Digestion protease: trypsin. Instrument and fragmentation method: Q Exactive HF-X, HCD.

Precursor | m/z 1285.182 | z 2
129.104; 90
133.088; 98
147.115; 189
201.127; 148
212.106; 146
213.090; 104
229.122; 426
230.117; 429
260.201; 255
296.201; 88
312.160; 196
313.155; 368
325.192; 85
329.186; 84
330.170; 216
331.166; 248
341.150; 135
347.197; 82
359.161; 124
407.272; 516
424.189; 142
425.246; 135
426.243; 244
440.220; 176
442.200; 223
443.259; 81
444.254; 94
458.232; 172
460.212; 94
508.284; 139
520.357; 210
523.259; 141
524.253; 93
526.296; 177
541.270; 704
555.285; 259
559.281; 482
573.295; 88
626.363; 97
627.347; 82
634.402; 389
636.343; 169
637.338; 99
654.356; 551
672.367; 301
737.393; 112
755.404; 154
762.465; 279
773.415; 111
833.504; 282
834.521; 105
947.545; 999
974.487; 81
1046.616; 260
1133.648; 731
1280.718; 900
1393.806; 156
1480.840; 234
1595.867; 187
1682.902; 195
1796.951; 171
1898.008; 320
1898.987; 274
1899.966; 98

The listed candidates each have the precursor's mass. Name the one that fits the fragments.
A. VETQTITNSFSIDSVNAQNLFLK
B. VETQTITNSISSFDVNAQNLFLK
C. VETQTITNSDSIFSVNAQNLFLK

Result: C, VETQTITNSDSIFSVNAQNLFLK. Matched b and y ion counts: 20 for A, 19 for B and 23 for C.

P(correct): 0.99
Explained peaks:
947.545 y8
1280.718 y11
1133.648 y10
541.270 b5-H2O
654.356 b6-H2O
407.272 y3
559.281 b5
230.117 internal-TQ
229.122 b2
634.402 y5
313.155 internal-TQT-H2O
1898.008 y17
672.367 b6
833.504 y7
762.465 y6
1046.616 y9
260.201 y2
331.166 internal-TQT
1480.840 y13
330.170 b3
520.357 y4
312.160 b3-H2O
1682.902 y15
147.115 y1
1595.867 y14
440.220 b4-H2O
458.232 b4
1796.951 y16
1393.806 y12
755.404 b7-H2O
201.127 a2
212.106 internal-TQ-H2O
341.150 internal-ETQ-H2O
359.161 internal-ETQ
773.415 b7
444.254 internal-TQTI
460.212 internal-ETQT
129.104 y1-H2O
329.186 internal-ITN
974.487 b9